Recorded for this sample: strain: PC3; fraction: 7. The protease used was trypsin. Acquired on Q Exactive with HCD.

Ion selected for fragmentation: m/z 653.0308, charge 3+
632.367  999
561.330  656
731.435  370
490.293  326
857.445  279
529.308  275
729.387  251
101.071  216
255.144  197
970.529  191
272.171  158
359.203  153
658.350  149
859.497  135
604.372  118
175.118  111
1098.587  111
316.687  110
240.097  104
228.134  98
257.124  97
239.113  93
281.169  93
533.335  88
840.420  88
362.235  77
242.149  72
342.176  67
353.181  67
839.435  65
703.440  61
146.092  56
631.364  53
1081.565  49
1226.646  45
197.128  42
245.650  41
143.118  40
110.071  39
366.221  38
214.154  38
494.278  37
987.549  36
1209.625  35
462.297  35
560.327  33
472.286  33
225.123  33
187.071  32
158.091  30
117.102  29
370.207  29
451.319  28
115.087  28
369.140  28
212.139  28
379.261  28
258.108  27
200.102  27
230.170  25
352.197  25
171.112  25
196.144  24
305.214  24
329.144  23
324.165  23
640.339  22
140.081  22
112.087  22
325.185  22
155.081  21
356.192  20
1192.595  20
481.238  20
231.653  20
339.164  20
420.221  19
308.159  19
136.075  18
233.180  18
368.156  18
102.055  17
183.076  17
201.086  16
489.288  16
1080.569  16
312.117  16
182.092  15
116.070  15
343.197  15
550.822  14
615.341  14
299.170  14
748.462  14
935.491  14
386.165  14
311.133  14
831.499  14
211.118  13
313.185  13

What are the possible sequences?
(tmtpro)-GQAAVQQLQAEGLSPR
Assignment confidence: 0.99
Other possibilities: none in contention

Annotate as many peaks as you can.
immonium Q 101.071
immonium E 102.055
immonium R-17 112.087
int AV-28 143.118
y1-17 158.091
int AV 171.112
y1 175.118
int AE-18 183.076
int EG 187.071
int QA 200.102
int AE 201.086
int QL-28 214.154
y4-17(2+) 228.134
int AEG-18 240.097
int QL 242.149
y2-17 255.144
int QQ 257.124
int AEG 258.108
y2 272.171
int AVQ 299.170
cleaved tag 305.214
int QAE-18 311.133
int LQA 313.185
int QAE 329.144
y3-17 342.176
y7-18(2+) 356.192
y3 359.203
b1 362.235
int QQL 370.207
int QAEG 386.165
y8-18(2+) 420.221
a2 462.297
y4 472.286
b2 490.293
y5 529.308
a3 533.335
b3 561.330
a4 604.372
b4-17 615.341
b4 632.367
y6-18 640.339
y6 658.350
a5 703.440
y7 729.387
b5 731.435
a6 831.499
y8-18 839.435
y8-17 840.420
y8 857.445
b6 859.497
y9 970.529
b7 987.549
y10-18 1080.569
y10-17 1081.565
y10 1098.587
y11-17 1209.625
y11 1226.646

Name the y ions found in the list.
y1, y2, y3, y4, y5, y6, y7, y8, y9, y10 and y11.

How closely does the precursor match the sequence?
With a calculated m/z of 653.0311, the error comes to -0.4 ppm.

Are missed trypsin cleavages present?
Missed sites: 0.